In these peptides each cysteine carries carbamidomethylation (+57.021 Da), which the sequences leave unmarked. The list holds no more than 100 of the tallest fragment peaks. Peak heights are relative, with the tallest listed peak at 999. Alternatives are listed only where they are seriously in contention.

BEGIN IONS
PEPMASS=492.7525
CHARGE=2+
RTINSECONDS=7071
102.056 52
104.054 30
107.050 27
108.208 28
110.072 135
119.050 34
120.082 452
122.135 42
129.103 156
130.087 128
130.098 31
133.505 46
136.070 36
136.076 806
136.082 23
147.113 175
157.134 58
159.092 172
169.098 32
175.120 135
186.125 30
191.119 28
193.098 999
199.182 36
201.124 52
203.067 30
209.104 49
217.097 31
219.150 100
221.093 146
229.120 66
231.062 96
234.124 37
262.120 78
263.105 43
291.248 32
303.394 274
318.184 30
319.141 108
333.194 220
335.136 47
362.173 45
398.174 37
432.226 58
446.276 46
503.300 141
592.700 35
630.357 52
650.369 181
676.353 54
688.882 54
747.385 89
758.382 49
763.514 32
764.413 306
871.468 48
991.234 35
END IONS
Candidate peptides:
1. GYNFGLWK (confidence 99%)
Elemental formula: C49H65N11O11 | Monoisotopic mass: 983.4865 Da | Matched intensity: 68% | Species: Drosophila melanogaster | Neutral mass: 983.490 Da
Fragment annotation: 193.098 is a2+ | 136.076 is Imm-Y | 120.082 is Imm-F | 764.413 is y6+ | 333.194 is y2+ | 650.369 is y5+ | 147.113 is y1+ | 159.092 is Imm-W | 129.103 is y1-H2O+ | 221.093 is b2+ | 503.300 is y4+ | 130.087 is y1-NH3+ | 319.141 is internal-NFG | 747.385 is y6-NH3+ | 262.120 is internal-NF | 432.226 is internal-NFGL | 335.136 is b3+ | 446.276 is y3+ | 234.124 is internal-NF-CO | 318.184 is internal-FGL

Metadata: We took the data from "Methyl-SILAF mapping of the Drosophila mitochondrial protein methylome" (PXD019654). The sample was obtained from Drosophila melanogaster. The proteins underwent trypsin digestion. For these spectra the fragmentation method was HCD.